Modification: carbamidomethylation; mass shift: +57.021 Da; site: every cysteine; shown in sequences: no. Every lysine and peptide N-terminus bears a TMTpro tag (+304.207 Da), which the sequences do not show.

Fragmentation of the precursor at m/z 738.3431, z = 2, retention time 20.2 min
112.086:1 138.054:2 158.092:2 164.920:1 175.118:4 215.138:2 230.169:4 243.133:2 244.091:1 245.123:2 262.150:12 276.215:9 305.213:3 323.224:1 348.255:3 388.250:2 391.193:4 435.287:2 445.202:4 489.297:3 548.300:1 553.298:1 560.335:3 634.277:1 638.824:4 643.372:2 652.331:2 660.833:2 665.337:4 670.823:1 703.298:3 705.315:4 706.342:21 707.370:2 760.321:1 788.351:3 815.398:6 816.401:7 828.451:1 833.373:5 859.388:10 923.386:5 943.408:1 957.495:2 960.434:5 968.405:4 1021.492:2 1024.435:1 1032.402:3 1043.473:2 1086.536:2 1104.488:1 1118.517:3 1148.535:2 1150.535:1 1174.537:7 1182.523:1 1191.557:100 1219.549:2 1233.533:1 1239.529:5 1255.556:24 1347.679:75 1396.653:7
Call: M[Oxidation]TAM[Oxidation]ANEESR
Confidence: 90%
Not ruled out: none
Mods: oxidation on M1 and oxidation on M4; Molecular formula: C51[13C]7H99N15[15N]2O23S2; Explained intensity: 22%; Bond coverage: 7 of 9; Protein: Coiled-coil domain-containing protein 93 (Ccdc93, Q7TQK5); Protein positions: 260-269; Taxon: Mus musculus; Stretches of unproven order: A3-M4, N6-E7
Fragment ions:
175.118 y1
262.150 y2
391.193 y3
634.277 y5
705.315 y6
923.386 y8
1024.435 y9
553.298 b2
158.092 y1-NH3
245.123 y2-NH3
788.351 y7-CH4SO
859.388 y8-CH4SO
960.434 y9-CH4SO
489.297 b2-CH4SO
560.335 b3-CH4SO
707.370 b4-CH4SO
1021.492 b7-CH4SO
1150.535 b8-CH4SO
706.342 precursor-CH4SO++
112.086 imm. R-NH3
305.213 tag ion

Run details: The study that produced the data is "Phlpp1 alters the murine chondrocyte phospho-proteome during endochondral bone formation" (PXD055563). The analysed material came from Mus musculus. Sample conditions: material: chondrocytes; extract: total protein (unenriched); fraction: 10. Digestion enzyme: trypsin. Source instrument: Orbitrap Fusion Lumos.